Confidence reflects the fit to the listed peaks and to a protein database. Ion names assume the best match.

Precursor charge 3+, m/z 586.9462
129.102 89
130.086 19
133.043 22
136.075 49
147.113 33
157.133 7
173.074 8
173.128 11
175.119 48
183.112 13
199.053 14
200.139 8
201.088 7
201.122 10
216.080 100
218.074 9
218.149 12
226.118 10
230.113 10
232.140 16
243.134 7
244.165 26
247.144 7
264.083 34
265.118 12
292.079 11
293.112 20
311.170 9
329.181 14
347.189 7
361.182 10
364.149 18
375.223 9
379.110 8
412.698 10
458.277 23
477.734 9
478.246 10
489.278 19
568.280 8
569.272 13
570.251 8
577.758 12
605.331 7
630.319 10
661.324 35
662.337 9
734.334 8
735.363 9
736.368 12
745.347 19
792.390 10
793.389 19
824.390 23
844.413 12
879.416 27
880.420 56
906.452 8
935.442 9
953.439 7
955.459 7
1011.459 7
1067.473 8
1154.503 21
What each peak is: 136.075 (Imm-Y); 175.119 (y(1)); 232.140 (y(2)); 361.182 (y(3)); 364.149 (int. YEA); 412.698 (y(7)^2); 489.278 (y(4)); 569.272 (b(10)-18^2); 577.758 (y(10)^2); 605.331 (b(5)); 661.324 (y(6)); 734.334 (y(13)^2); 824.390 (y(7)); 935.442 (b(8)); 953.439 (y(8)); 1067.473 (y(9)); 1154.503 (y(10))
Interpretation: KYEAISNEYGDKEGR
Confidence in the match: secure
Elemental formula: C75H115N21O28; Monoisotopic mass: 1757.8220 Da; Mass error: -3.0 ppm; Organism: Mus musculus
Probably mixed in: C(+57.02)MSGPYQEAK [z=2] - 147.113 (y(1)); 218.149 (y(2)); 292.079 (b(2)); 347.189 (y(3)); 379.110 (b(3)); 735.363 (y(6)); 792.390 (y(7)); 879.416 (y(8))

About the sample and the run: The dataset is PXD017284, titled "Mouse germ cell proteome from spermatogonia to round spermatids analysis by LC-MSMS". The sample was sourced from Mus musculus. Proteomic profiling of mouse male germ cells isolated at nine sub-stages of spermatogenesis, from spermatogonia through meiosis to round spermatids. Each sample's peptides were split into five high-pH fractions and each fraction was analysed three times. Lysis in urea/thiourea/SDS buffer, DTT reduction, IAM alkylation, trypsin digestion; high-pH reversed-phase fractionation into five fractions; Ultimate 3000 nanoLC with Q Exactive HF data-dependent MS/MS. The protease here was trypsin. Spectra were acquired by HCD fragmentation; the instrument was Q Exactive HF.